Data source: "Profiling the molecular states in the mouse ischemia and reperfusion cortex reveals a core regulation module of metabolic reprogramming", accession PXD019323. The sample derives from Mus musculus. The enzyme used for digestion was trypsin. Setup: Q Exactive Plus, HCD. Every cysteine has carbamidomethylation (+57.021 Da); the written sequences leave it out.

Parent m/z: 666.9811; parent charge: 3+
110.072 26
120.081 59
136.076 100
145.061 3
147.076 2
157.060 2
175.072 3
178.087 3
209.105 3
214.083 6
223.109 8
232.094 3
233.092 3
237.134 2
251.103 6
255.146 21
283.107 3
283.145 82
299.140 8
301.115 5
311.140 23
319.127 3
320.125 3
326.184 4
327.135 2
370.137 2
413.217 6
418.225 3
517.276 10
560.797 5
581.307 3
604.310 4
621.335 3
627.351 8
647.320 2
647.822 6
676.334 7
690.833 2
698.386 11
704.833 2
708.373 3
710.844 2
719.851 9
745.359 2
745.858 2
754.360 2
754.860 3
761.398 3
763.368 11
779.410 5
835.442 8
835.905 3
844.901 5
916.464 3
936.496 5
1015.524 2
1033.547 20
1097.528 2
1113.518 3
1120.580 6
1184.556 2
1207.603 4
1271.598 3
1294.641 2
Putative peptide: FYYSSGSSSPTHAK[hydroxyisobutyryl]SAHV (confidence 90%)
Modifications: hydroxyisobutyrylation on K14 | Precursor error: +4.8 ppm | Explained intensity: 91% | Bond coverage: 15 of 17 | Source protein: Claudin-11 (Cldn11, Q60771) | Location: 190-207 | Protein's organism: Mus musculus | Order taken from the database: F1-Y2, H17-V18
Ion assignments: 255.146 -> y2; 326.184 -> y3; 413.217 -> y4; 627.351 -> y5; 698.386 -> y6; 835.442 -> y7; 418.225 -> y7^2; 936.496 -> y8; 1033.547 -> y9; 517.276 -> y9^2; 1120.580 -> y10; 560.797 -> y10^2; 1207.603 -> y11; 604.310 -> y11^2; 1294.641 -> y12; 647.822 -> y12^2; 676.334 -> y13^2; 719.851 -> y14^2; 763.368 -> y15^2; 844.901 -> y16^2; 311.140 -> b2; 237.134 -> y2-H2O; 1015.524 -> y9-H2O; 710.844 -> y14-H2O^2; 754.360 -> y15-H2O^2; 754.860 -> y15-NH3^2; 835.905 -> y16-H2O^2; 283.145 -> a2; 145.061 -> int. SG; 147.076 -> int. SS-CO; 157.060 -> int. SS-H2O; 175.072 -> int. SS; 209.105 -> int. HA; 214.083 -> int. SSG-H2O; 223.109 -> int. YS-CO; 232.094 -> int. SSG; 233.092 -> int. YS-H2O; 251.103 -> int. YS; 299.140 -> int. YY-CO; 319.127 -> int. SSGS; 327.135 -> int. YY; 621.335 -> int. PTHAK[hydroxyisobutyryl]; 708.373 -> int. PTHAK[hydroxyisobutyryl]S; 110.072 -> imm. H; 120.081 -> imm. F; 136.076 -> imm. Y